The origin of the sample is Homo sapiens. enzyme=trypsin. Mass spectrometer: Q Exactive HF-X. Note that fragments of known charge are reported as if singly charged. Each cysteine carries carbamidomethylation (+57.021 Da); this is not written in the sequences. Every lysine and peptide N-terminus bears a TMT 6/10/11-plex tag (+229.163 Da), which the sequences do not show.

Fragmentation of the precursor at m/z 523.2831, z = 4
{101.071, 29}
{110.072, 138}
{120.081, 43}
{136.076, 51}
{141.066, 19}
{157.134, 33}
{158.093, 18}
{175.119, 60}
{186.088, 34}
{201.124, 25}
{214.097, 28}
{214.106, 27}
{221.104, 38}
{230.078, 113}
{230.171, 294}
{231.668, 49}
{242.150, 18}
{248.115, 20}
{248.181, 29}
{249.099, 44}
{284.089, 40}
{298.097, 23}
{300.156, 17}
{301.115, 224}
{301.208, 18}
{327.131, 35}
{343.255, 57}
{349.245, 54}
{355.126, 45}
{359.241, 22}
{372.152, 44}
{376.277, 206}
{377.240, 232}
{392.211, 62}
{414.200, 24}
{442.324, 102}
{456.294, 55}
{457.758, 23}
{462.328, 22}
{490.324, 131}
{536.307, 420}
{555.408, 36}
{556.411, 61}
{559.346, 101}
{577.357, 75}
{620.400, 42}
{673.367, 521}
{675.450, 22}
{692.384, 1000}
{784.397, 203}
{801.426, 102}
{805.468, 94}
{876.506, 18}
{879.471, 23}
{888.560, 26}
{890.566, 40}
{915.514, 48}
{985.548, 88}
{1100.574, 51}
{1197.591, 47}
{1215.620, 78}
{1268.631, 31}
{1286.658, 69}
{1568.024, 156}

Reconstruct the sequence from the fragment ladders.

Precursor record: m/z 523.2831 | charge 4+ | neutral mass 2089.103 Da.

Here is the y series, read from the C-terminus and starting from water plus a proton (19.018):
y1 376.277: +357.259 = K(+229.16)
y2 536.307: +160.030 = C(+57.02)
y3 673.367: +137.060 = H
y4 801.426: +128.059 = Q
y6 985.548: +184.122 = a gap, perhaps A + L/I
y7 1100.574: +115.026 = D
From the last y ion up to MH+: 989.54 = a gap, left open

b ladder, starting at 1.007 for a proton, read from the N-terminus:
b1 377.240: +376.233 = F with the terminal +229.16
b2 490.324: +113.084 = L/I
b3 577.357: +87.033 = S
b4 692.384: +115.027 = D
b5 805.468: +113.084 = L/I
b6 876.506: +71.038 = A

Between the cleavages of b 876.506 and y 1100.574, by the precursor mass: 114.04 = N

From these steps alone: FLSDLAND[gap 184.122]QHCK. Each L may be isoleucine.

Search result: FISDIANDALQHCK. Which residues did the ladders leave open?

Gap 184.122 -> AL (184.121)
Its calculated mass is 2089.103 Da, and the precursor gives 2089.103.

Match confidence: 99%
Assignments: {"imm. Q": 101.071, "imm. H": 110.072, "imm. F": 120.081, "int. AN-CO": 158.093, "int. AN": 186.088, "int. IS": 201.124, "int. ND": 230.078, "intact tag": 230.171, "int. LQ": 242.150, "int. HC": 298.097, "int. DIA": 300.156, "int. AND": 301.115, "a1": 349.245, "int. ANDA": 372.152, "y1": 376.277, "b1": 377.240, "int. DIAN": 414.200, "y5²⁺": 457.758, "a2": 462.328, "b2": 490.324, "y2": 536.307, "b3-H2O": 559.346, "b3": 577.357, "y3": 673.367, "b4": 692.384, "y4-NH3": 784.397, "y4": 801.426, "b5": 805.468, "b6": 876.506, "y6": 985.548, "y7": 1100.574, "y8-NH3": 1197.591, "y9-NH3": 1268.631}